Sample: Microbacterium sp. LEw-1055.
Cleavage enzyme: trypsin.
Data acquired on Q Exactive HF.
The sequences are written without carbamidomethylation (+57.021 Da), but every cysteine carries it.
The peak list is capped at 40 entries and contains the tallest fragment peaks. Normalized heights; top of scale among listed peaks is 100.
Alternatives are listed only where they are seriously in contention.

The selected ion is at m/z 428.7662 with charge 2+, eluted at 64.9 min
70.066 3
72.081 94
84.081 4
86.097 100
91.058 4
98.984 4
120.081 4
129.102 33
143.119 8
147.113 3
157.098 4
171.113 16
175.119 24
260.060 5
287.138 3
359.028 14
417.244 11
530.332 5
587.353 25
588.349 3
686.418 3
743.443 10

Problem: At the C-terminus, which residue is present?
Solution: Arginine (R).

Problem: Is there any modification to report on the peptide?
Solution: No, none to report.

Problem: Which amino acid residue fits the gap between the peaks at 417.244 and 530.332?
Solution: The match is leucine or isoleucine (L/I): gap 113.088, residue mass 113.084.

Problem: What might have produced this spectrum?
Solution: LGVGILER
Confidence: 99%

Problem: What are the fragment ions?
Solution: 175.119 [y1], 417.244 [y3], 530.332 [y4], 587.353 [y5], 686.418 [y6], 743.443 [y7], 171.113 [b2], 287.138 [y2-17], 143.119 [a2], 129.102 [internal GV-28], 157.098 [internal GV], 72.081 [immonium V], 86.097 [immonium L/I]

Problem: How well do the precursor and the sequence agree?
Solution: Calc. m/z 428.7662, error +0.1 ppm.

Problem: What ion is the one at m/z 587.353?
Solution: That's y5 at m/z 587.353, in other words the last 5 residues (GILER), charge 1+.

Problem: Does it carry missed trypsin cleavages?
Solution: None present.